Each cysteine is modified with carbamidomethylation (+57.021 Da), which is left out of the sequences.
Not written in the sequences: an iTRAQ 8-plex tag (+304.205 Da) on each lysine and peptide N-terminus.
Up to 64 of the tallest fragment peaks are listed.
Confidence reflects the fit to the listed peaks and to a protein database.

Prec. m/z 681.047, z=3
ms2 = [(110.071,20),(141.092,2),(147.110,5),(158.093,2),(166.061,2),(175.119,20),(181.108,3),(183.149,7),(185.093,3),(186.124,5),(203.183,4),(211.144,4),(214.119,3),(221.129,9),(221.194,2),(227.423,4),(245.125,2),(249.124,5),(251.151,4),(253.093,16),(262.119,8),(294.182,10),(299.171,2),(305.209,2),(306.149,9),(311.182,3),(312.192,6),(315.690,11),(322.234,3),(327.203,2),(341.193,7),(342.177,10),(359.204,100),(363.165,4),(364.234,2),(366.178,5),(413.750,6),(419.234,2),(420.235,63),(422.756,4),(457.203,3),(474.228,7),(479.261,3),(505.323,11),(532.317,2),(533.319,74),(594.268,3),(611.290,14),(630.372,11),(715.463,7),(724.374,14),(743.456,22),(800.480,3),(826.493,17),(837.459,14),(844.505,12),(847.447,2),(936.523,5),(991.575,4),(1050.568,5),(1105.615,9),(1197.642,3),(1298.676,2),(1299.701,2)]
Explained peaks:
175.12,y1 +R
359.20,y3 +PS
474.23,y4 +D
611.29,y5 +H
306.15,y5(2+)
724.37,y6 +I
837.46,y7 +L
419.23,y7(2+)
936.52,y8 +V
1050.57,y9 +N
1197.64,y10 +F
1298.68,y11 +T
420.24,b1 +D
533.32,b2 +L
630.37,b3 +P
743.46,b4 +I
844.51,b5 +T
991.58,b6 +F
1105.62,b7 +N
158.09,y1-NH3
245.13,y2-NH3
341.19,y3-H2O
342.18,y3-NH3
457.20,y4-NH3
594.27,y5-NH3
826.49,b5-H2O
505.32,a2
715.46,a4
183.15,int(LP-CO)
185.09,int(PS)
186.12,int(NV-CO)
211.14,int(LP)
214.12,int(NV)
221.13,int(TF-CO)
249.12,int(TF)
251.15,int(IH)
253.09,int(HD)
262.12,int(FN)
294.18,int(PIT-H2O)
312.19,int(PIT)
327.20,int(NVL)
363.17,int(TFN)
364.23,int(LIH)
366.18,int(IHD)
479.26,int(LIHD)
110.07,imm(H)
Assignment: DLPITFNVLIHDPSR [99%]
Mods: only the fixed ones | Formula: C86[13C]7H149N24[15N]O26 | Calculated mass: 2040.1311 Da | Explained intensity: 90% | Organism: Capra hircus | Order not shown by the fragments: P13-S14

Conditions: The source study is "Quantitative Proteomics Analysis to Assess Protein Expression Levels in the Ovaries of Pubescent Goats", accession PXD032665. Derived from Capra hircus. The sample: strain: Anhui white goat; material: ovary; itraq mix: prepubertal and pubertal ovaries. The peptides come from proteins digested with trypsin. MS used: Q Exactive HF.